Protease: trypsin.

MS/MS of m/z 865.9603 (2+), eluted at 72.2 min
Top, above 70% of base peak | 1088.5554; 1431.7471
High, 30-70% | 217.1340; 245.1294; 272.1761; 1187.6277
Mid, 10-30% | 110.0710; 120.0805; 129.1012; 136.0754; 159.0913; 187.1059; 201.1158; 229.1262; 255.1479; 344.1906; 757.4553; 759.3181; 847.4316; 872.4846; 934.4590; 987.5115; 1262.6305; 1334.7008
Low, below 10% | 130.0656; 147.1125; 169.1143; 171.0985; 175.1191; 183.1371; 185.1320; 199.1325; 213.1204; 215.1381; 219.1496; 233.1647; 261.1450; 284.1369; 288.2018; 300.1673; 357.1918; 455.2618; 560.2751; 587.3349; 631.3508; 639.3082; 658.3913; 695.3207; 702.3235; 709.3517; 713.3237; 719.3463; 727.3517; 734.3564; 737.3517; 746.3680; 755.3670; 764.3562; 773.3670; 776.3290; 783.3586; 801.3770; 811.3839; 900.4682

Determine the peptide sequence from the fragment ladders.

The 2+ precursor ion, m/z 865.9603, has neutral mass 1729.906 Da.

y series, reading in from the C-terminus, initial value water plus a proton (19.018):
y1 175.1191: +156.1013 = R
y2 288.2018: +113.0827 = L/I
y 658.3913: +370.1895 = a gap, left open
y 757.4553: +99.0640 = V
y 872.4846: +115.0293 = D
y 987.5115: +115.0269 = D
y 1088.5554: +101.0439 = T
y 1187.6277: +99.0723 = V
y 1334.7008: +147.0731 = F
y 1431.7471: +97.0463 = P
From: last y ion; to: whole peptide (MH+); difference: 299.17 = a gap (could be L/I + W, in either order)

That gives <gap 299.17>PFVTDDV<gap 370.1895>LR; these steps do not settle the rest. Mass does not tell L from I, so L stands for either.

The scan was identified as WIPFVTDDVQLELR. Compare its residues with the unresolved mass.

The gap of 299.17 is WI, calculated 299.163.
The gap of 370.1895 is QLE, calculated 370.185.
The whole peptide comes to 1729.904 Da, against 1729.906 measured.

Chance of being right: 0.99
Fragment ions:
* 120.0805 = F immonium
* 159.0913 = W immonium
* 175.1191 = y1
* 217.1340 = internal PF-CO
* 245.1294 = internal PF
* 272.1761 = a2
* 288.2018 = y2
* 300.1673 = b2
* 560.2751 = internal PFVTD
* 658.3913 = y5
* 757.4553 = y6
* 872.4846 = y7
* 987.5115 = y8
* 1088.5554 = y9
* 1187.6277 = y10
* 1334.7008 = y11
* 1431.7471 = y12